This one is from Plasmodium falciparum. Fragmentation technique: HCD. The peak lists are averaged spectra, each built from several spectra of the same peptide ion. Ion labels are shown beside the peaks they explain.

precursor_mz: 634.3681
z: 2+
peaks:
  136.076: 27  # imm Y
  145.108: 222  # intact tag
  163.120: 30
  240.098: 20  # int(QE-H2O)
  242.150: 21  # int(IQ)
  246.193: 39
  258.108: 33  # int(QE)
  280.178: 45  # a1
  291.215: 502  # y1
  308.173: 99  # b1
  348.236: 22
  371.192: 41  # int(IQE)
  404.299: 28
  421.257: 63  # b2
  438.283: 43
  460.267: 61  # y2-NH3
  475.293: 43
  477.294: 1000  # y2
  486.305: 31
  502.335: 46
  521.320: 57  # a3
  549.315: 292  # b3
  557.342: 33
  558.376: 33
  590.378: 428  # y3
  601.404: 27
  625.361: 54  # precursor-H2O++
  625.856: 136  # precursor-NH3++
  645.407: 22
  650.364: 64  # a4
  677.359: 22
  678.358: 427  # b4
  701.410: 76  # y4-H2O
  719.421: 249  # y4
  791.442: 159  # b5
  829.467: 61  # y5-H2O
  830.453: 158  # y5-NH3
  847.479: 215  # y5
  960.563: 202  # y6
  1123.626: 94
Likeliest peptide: [+144.1021]-YIQEIWK[+144.1021] (prob. 0.99)
Molecular formula: C56[13C]6H94N12[15N]2O14; Calculated monoisotopic mass: 1266.7216 Da; Bond coverage: 6 of 6; Residues the ladder does not order: none